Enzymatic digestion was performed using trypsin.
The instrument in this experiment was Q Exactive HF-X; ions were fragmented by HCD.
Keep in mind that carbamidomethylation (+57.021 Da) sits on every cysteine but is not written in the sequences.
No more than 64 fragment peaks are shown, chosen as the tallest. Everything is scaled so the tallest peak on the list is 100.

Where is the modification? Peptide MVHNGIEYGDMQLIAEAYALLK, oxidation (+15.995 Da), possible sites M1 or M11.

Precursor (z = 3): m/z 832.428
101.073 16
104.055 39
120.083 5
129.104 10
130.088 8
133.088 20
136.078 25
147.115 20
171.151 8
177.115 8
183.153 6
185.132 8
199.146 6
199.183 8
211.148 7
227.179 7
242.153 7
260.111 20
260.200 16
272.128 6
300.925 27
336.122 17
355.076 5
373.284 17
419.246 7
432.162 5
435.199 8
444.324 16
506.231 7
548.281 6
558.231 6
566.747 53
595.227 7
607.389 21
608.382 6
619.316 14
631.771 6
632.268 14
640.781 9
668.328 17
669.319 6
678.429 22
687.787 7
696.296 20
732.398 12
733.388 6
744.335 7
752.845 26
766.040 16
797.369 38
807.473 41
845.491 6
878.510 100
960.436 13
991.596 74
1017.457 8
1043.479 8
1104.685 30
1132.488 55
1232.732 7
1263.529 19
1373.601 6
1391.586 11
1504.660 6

M(ox)VHNGIEYGDMQLIAEAYALLK, with M1 as the site. Placement on M1 fits b10++ at 566.747, b7 at 797.369 and b10 at 1132.488; placement on M11 does not.

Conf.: very high
Peak assignments:
m/z 101.073: imm. Q
m/z 104.055: imm. M
m/z 129.104: y1-H2O
m/z 130.088: y1-NH3
m/z 136.078: imm. Y
m/z 147.115: y1
m/z 185.132: int(IA)
m/z 199.183: int(LI-CO)
m/z 227.179: int(LI)
m/z 242.153: int(QL)
m/z 260.111: int(MQ)
m/z 260.200: y2
m/z 272.128: int(AEA)
m/z 336.122: int(YGD)
m/z 373.284: y3
m/z 432.162: int(GDMQ)
m/z 444.324: y4
m/z 558.231: b10-NH3++
m/z 566.747: b10++
m/z 607.389: y5
m/z 632.268: b11++
m/z 668.328: b6
m/z 678.429: y6
m/z 687.787: b12-NH3++
m/z 696.296: b12++
m/z 744.335: b13-NH3++
m/z 752.845: b13++
m/z 797.369: b7
m/z 807.473: y7
m/z 878.510: y8
m/z 960.436: b8
m/z 991.596: y9
m/z 1017.457: b9
m/z 1104.685: y10
m/z 1132.488: b10
m/z 1232.732: y11
m/z 1263.529: b11
m/z 1391.586: b12